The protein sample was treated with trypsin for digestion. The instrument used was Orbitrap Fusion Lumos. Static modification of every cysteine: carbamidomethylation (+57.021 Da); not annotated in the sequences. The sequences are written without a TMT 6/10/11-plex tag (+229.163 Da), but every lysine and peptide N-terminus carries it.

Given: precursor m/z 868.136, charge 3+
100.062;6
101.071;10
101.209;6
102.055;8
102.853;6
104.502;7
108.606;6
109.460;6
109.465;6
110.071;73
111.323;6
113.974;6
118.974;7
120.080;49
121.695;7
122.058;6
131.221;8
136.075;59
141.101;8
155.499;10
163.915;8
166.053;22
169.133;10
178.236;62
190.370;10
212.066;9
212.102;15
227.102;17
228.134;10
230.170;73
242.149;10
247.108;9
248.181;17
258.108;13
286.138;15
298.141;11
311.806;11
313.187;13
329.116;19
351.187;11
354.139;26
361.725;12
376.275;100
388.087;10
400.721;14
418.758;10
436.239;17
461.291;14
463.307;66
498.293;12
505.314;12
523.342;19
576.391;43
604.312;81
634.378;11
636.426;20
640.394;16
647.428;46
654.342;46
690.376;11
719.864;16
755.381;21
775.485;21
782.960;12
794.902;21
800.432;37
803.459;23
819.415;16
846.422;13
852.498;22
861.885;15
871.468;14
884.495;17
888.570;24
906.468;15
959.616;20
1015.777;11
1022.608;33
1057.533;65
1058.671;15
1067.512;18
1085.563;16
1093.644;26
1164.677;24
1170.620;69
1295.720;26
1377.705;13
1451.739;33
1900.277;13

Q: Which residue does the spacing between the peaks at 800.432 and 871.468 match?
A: The spacing comes out at 71.036. That corresponds to alanine (A), residue mass 71.037.

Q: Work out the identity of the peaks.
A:
y1	376.275
y2	523.342
y3	636.426
y5	852.498
y7	1022.608
y8	1093.644
y9	1164.677
y10	1295.720
b4	604.312
b6	800.432
b7	871.468
b9	1057.533
b10	1170.620
b11²⁺	654.342
b12²⁺	719.864
b13²⁺	755.381
b15²⁺	819.415
a3	461.291
int. VAA	242.149
int. AAD	258.108
int. AAGL	313.187
Imm-H	110.071
Imm-F	120.080
cleaved tag	230.170

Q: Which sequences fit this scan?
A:
1) ASTDPVAADLHMAAGLTDIFK | 99%

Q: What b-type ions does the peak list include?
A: b4, b6, b7, b9, b10, b11, b12, b13 and b15.